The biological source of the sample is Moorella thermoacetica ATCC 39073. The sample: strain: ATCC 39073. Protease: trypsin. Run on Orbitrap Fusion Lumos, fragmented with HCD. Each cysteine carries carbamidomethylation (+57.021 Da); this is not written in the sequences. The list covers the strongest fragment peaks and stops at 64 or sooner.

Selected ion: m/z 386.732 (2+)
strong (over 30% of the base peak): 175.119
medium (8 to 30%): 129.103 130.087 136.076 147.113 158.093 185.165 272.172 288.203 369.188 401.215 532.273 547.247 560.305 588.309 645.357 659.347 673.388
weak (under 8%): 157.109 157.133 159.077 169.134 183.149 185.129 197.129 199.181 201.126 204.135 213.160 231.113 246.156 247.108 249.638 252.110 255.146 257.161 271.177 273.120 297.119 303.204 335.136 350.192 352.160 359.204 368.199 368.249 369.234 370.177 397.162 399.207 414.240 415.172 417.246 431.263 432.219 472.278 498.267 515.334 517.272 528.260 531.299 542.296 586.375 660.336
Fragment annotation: {"y1-18": 129.103, "y1-17": 130.087, "y1": 147.113, "a2": 185.165, "b2": 213.160, "y3": 303.204, "y4-17": 414.240, "y4": 431.263, "y5-18": 542.296, "y5": 560.305, "y6": 673.388}
Match: VLEQGVK - very strong
Mods: none
Theoretical neutral mass: 771.4491 Da
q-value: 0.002
Measured neutral mass: 771.449 Da